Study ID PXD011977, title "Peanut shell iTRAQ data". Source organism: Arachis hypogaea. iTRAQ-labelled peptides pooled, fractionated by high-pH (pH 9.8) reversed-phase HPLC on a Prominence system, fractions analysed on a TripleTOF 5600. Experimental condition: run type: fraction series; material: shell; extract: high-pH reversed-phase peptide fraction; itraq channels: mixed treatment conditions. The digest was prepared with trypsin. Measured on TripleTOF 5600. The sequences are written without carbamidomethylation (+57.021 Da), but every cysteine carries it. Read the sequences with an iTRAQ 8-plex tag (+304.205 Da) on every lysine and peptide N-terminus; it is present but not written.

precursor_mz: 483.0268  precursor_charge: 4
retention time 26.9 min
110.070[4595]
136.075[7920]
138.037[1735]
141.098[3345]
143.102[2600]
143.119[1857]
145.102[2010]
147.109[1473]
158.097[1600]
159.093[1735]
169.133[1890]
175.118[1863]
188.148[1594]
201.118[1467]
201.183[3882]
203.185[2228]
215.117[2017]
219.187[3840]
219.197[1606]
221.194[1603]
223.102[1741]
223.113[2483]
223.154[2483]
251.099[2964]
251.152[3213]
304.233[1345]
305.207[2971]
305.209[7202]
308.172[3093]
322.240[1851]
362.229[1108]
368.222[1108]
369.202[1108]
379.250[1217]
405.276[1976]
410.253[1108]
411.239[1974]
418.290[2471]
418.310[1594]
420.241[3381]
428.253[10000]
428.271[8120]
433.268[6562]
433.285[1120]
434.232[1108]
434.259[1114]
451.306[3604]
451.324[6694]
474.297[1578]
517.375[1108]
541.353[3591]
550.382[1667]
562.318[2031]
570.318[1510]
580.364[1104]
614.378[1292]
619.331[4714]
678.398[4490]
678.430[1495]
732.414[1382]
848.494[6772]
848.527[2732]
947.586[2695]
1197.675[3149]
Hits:
* QEGLSYVGIHIPVGR [near certain, 99%]
Mods: only the fixed ones | Calculated mass: 1928.0786 Da | Share of listed intensity explained: 44% | From protein: Ferredoxin--nitrite reductase, chloroplastic (Ahy_B10g103087, A0A444X377) | Location: 392-406 | Organism: Arachis hypogaea
Ion assignments: 175.118: y1, 428.253: y4, 541.353: y5, 678.398: y6, 848.494: y8, 947.586: y9, 474.297: y9(2+), 1197.675: y11, 433.268: b1, 562.318: b2, 619.331: b3, 732.414: b4, 215.117: y2-NH3, 411.239: y4-NH3, 405.276: a1, 308.172: internal GIH, 110.070: H immonium, 136.075: Y immonium, 305.209: intact tag